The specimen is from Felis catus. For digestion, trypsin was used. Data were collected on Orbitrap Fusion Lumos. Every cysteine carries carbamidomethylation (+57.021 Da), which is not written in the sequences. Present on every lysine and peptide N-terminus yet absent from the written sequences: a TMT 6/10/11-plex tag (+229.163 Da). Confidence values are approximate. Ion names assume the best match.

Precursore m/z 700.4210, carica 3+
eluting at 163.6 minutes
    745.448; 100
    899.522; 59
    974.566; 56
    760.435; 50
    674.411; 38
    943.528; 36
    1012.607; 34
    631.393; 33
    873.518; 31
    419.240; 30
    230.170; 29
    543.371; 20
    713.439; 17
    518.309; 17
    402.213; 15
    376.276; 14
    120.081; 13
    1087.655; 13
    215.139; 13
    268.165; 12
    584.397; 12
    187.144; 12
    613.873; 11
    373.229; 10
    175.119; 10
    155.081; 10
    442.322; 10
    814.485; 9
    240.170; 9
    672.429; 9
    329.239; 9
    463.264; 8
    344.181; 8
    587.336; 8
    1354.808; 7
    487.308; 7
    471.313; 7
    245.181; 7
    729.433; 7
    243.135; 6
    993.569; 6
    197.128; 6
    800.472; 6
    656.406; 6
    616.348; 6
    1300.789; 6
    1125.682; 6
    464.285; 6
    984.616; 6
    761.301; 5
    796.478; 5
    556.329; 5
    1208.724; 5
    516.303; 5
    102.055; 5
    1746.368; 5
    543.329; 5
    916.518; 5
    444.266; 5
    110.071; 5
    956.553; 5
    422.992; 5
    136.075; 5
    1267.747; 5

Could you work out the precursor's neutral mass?
Neutral mass = 3 × (m/z − 1.00728) = 2098.241 Da.

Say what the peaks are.
175.119 -> y_1 +R; 419.240 -> y_3 +PF; 518.309 -> y_4 +V; 631.393 -> y_5 +I; 760.435 -> y_6 +E; 873.518 -> y_7 +L; 974.566 -> y_8 +T; 1087.655 -> y_9 +I; 1354.808 -> y_12 +PGL; 329.239 -> b_1 +V; 442.322 -> b_2 +L; 543.371 -> b_3 +T; 674.411 -> b_4 +M; 745.448 -> b_5 +A; 899.522 -> b_7 +PG; 1012.607 -> b_8 +L; 1125.682 -> b_9 +I; 402.213 -> y_3-NH3; 956.553 -> y_8-H2O; 656.406 -> b_4-H2O; 1208.724 -> b_10-H2O; 984.616 -> a_8; 155.081 -> internal-PG; 187.144 -> internal-LT-CO; 197.128 -> internal-VP; 215.139 -> internal-LT; 243.135 -> internal-LE; 268.165 -> internal-PGL; 344.181 -> internal-TLE; 102.055 -> imm. E; 120.081 -> imm. F; 230.170 -> whole tag

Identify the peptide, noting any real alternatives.
VLTMAPGLITLEIVPFR [0.99]

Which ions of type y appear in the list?
y1, y3, y4, y5, y6, y7, y8, y9 and y12.

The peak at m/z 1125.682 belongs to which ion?
The peak at m/z 1125.682 is the ion b_9, which here means the first 9 residues (VLTMAPGLI), charge 1+.

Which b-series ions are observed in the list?
b1, b2, b3, b4, b5, b7, b8 and b9.

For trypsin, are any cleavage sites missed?
The peptide contains none.